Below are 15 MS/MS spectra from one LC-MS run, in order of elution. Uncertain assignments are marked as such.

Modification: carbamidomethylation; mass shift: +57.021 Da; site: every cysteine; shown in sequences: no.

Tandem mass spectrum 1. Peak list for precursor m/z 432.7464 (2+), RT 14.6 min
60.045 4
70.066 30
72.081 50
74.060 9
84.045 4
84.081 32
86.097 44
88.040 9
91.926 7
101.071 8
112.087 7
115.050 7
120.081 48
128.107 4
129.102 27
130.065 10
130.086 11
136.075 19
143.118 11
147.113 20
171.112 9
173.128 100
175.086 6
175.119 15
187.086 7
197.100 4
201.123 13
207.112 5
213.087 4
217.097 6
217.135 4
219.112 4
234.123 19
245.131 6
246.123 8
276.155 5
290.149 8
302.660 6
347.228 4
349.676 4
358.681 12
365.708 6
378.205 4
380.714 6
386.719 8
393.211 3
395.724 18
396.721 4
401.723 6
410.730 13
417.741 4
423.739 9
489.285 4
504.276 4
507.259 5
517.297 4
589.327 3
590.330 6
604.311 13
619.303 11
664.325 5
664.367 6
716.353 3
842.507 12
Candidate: TVFAAVEK
Certainty: low, 55%
Interpreted peaks: y1 +K (147.113) | y2 +E (276.155) | y5 +AAV (517.297) | y6 +F (664.367) | b2 +TV (201.123) | y1-H2O (129.102) | y1-NH3 (130.086) | a1 (74.060) | a2 (173.128) | precursor-H2O(2+) (423.739) | internal FAA (290.149) | imm V (72.081) | imm E-H2O (84.045) | imm K-NH3 (84.081) | imm F (120.081)

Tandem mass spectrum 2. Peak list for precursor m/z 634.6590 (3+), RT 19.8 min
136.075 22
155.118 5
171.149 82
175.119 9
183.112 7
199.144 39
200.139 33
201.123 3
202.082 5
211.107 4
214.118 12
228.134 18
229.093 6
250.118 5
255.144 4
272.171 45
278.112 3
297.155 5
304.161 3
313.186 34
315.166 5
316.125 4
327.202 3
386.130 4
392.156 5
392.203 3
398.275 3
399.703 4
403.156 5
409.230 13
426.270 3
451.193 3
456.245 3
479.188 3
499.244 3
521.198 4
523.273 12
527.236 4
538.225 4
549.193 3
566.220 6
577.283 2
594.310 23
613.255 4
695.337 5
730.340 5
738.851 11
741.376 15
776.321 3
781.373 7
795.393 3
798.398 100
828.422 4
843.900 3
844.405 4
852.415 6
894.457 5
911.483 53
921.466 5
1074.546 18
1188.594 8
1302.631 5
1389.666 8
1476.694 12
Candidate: unassigned

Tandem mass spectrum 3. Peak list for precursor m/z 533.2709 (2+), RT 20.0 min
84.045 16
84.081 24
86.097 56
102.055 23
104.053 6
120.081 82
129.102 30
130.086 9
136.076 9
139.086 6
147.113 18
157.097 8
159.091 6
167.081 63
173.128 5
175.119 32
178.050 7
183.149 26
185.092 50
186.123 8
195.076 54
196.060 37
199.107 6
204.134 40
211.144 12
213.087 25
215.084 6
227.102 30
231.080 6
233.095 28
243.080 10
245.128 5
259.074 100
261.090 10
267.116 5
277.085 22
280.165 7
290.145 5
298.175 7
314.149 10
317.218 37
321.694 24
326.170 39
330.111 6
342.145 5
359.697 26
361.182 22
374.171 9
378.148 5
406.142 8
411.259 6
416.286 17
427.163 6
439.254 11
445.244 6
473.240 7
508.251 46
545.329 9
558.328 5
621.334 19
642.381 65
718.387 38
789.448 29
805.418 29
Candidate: EMYPEVLGK
Certainty: fairly high, 90%
Interpreted peaks: y1 +K (147.113) | y2 +G (204.134) | y3 +L (317.218) | y4 +V (416.286) | y5 +E (545.329) | y6 +P (642.381) | y6(2+) (321.694) | b2 +EM (261.090) | y1-H2O (129.102) | y1-NH3 (130.086) | y2-H2O (186.123) | b2-H2O (243.080) | b3-H2O (406.142) | a1 (102.055) | a2 (233.095) | internal PEV (326.170) | internal PEVL (439.254) | imm E-H2O (84.045) | imm K-NH3 (84.081) | imm L/I (86.097) | imm M (104.053) | imm Y (136.076)

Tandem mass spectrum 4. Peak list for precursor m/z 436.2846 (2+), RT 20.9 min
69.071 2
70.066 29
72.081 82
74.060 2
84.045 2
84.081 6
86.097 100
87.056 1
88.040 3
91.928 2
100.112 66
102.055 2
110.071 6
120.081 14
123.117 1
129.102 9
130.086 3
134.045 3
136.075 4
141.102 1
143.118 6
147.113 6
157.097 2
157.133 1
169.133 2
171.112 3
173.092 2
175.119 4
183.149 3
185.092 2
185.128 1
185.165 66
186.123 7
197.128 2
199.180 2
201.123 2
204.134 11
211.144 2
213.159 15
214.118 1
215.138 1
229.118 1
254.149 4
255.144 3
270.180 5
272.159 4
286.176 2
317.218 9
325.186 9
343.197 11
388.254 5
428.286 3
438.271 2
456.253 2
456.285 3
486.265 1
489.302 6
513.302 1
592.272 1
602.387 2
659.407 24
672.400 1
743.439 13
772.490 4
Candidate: VLKDVIGK
Certainty: fairly high, 85%
Interpreted peaks: y1 +K (147.113) | y2 +G (204.134) | y3 +I (317.218) | y6 +KDV (659.407) | y7 +L (772.490) | b2 +VL (213.159) | b4 +KD (456.285) | y1-H2O (129.102) | y1-NH3 (130.086) | y2-H2O (186.123) | y5-H2O (513.302) | b4-H2O (438.271) | a2 (185.165) | a4 (428.286) | internal IG-CO (143.118) | internal IG (171.112) | internal VIG (270.180) | internal KDV (343.197) | imm V (72.081) | imm K-NH3 (84.081) | imm L/I (86.097) | imm D (88.040)

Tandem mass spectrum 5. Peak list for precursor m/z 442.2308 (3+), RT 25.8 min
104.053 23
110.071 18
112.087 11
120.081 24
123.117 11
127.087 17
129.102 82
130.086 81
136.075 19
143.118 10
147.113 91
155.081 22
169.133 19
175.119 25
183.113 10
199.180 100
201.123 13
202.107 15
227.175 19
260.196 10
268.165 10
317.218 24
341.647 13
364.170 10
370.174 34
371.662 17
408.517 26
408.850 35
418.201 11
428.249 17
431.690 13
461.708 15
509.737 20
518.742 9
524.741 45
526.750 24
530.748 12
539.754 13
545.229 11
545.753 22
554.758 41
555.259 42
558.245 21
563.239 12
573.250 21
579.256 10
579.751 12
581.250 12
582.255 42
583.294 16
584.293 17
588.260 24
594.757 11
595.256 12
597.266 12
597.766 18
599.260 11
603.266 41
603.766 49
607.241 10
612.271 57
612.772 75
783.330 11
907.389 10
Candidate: unassigned

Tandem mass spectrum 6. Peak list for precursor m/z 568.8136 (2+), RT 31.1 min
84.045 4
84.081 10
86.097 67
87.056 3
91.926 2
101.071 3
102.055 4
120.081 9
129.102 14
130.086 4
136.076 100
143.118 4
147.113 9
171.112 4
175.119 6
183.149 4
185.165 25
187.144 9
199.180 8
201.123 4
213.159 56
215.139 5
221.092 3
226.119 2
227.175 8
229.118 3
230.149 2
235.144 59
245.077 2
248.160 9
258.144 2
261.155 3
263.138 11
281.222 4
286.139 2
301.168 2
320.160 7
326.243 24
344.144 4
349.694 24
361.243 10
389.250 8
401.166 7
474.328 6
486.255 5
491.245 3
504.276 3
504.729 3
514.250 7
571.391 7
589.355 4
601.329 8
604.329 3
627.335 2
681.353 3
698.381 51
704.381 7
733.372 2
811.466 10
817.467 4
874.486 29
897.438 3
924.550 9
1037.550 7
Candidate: unidentified

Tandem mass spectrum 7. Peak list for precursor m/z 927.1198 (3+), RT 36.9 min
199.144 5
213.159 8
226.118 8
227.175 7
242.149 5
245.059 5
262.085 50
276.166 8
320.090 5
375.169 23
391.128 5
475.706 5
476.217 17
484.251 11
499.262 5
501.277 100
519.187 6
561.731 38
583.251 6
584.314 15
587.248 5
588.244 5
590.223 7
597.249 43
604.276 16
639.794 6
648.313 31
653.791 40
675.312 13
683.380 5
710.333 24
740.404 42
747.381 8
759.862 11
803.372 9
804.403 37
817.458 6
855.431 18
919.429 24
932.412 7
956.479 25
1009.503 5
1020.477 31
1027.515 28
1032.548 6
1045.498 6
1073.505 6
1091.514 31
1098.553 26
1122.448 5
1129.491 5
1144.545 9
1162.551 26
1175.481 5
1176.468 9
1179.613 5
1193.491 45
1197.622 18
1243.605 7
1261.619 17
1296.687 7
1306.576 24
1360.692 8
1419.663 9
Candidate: no peptide assigned

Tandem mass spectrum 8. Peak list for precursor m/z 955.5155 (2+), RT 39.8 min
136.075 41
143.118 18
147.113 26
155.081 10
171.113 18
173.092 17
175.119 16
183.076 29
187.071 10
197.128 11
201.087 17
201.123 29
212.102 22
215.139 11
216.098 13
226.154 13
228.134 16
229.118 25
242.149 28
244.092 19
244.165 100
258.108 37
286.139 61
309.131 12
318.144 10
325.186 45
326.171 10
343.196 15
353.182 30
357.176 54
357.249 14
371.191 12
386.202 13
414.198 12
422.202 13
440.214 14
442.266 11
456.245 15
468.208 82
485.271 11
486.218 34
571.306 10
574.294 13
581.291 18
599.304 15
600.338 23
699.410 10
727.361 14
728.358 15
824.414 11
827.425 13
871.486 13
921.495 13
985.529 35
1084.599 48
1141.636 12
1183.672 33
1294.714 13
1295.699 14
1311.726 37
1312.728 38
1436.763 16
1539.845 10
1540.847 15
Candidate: unknown

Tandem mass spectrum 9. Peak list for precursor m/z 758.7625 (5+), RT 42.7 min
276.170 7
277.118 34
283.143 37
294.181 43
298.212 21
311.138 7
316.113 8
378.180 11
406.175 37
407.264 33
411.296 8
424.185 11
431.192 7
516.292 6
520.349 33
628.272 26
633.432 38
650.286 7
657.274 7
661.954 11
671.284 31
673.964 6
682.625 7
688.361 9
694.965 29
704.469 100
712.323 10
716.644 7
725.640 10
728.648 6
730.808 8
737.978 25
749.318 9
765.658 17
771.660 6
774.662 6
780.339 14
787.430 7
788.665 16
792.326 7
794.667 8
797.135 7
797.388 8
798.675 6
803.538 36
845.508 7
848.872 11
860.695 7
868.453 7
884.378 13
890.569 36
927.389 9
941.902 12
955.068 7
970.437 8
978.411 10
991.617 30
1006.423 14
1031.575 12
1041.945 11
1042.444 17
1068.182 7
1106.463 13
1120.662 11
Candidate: not identified

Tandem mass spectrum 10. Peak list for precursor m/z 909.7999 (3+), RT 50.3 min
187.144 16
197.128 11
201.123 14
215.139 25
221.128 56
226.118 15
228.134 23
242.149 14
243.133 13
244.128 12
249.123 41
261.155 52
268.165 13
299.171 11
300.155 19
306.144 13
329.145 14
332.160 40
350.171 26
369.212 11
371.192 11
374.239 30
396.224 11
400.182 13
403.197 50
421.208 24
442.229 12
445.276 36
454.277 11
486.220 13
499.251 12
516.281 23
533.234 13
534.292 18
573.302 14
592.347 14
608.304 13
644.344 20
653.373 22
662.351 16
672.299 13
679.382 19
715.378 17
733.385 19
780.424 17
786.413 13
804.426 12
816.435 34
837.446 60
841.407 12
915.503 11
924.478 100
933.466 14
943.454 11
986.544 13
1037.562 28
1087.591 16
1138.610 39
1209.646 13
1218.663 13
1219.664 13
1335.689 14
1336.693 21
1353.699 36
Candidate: unknown

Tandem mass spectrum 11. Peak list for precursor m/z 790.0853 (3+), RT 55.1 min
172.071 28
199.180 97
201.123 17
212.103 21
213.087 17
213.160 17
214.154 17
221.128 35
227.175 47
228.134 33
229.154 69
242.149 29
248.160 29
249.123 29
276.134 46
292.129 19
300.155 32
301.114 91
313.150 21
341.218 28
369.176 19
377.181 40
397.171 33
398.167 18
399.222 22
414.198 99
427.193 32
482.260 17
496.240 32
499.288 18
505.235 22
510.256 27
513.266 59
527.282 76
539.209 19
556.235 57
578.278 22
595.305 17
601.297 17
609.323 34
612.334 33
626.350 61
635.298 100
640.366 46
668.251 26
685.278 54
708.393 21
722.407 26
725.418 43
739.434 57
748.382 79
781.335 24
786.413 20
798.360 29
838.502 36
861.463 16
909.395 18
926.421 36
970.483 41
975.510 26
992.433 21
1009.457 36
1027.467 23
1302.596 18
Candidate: IINGEIVVPTNNEELQTFQLP
Certainty: fairly high, 90%
Interpreted peaks: y2 +LP (229.154) | y8 (975.510) | b2 +II (227.175) | b3 +N (341.218) | b5 +GE (527.282) | b6 +I (640.366) | b7 +V (739.434) | b8 +V (838.502) | b5-NH3 (510.256) | b7-NH3 (722.407) | a2 (199.180) | a5 (499.288) | internal GEI (300.155) | internal NGE (301.114) | internal PTN (313.150) | internal QTF (377.181) | internal GEIV (399.222) | internal INGE (414.198) | internal PTNN (427.193) | internal PTNNE (556.235) | internal PTNNEE (685.278)

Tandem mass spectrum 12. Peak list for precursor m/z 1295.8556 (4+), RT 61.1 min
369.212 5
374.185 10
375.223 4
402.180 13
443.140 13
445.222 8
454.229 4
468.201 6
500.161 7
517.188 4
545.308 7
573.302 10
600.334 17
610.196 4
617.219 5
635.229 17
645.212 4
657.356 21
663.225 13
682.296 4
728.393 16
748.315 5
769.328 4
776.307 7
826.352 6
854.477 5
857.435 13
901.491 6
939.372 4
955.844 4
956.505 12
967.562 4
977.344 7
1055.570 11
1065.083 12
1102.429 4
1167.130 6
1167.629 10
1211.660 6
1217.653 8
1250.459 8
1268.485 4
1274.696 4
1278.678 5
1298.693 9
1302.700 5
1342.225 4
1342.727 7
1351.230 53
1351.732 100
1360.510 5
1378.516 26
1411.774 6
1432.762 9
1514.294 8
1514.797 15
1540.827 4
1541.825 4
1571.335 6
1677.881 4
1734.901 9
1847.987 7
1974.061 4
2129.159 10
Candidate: no reliable match

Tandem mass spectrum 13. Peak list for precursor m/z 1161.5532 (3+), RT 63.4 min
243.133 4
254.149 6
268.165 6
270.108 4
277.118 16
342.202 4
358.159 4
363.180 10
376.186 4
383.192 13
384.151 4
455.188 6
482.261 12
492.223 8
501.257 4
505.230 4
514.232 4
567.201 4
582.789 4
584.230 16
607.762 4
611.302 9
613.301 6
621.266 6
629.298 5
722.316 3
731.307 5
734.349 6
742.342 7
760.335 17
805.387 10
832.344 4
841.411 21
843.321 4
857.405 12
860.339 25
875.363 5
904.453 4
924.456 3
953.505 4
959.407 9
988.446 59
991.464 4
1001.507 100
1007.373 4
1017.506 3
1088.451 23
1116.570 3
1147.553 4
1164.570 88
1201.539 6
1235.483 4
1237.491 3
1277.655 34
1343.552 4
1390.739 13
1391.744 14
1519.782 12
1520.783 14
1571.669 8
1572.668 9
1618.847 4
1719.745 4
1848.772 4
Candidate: unknown

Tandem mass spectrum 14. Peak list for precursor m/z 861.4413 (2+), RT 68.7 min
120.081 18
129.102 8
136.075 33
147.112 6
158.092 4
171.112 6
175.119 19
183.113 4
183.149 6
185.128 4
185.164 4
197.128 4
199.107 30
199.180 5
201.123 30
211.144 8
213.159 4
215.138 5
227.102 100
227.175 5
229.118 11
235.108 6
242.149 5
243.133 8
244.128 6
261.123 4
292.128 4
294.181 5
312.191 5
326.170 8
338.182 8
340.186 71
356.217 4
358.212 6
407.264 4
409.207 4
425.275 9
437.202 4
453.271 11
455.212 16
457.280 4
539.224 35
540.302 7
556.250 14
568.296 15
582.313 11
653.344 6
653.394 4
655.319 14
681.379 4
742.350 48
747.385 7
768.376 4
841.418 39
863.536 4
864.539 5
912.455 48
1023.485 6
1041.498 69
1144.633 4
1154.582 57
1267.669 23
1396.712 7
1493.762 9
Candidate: unassigned

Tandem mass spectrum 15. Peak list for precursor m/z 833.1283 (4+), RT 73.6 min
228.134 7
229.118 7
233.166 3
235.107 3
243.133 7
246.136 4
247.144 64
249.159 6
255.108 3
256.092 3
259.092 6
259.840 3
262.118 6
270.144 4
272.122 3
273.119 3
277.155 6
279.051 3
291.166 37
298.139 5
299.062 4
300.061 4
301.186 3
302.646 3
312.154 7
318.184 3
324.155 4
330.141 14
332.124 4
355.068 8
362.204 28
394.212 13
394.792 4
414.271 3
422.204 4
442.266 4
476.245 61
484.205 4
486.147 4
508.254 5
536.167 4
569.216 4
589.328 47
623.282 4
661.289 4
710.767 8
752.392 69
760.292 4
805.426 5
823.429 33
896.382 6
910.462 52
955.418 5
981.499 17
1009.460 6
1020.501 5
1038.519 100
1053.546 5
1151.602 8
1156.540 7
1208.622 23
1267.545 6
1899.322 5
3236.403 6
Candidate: unknown

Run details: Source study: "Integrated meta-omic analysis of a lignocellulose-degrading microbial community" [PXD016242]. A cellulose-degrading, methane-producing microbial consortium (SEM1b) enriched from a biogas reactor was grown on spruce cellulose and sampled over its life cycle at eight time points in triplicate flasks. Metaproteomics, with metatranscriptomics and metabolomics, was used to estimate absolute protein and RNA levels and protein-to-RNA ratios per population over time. Sample details: organism: SEM1b microbial consortium (Ruminiclostridium thermocellum, Coprothermobacter proteolyticus, Methanothermobacter thermautotrophicus and others); material: cells from culture; medium: spruce cellulose medium; time: 18 h. The sample was digested using trypsin. Which instrument and fragmentation? Q Exactive and HCD.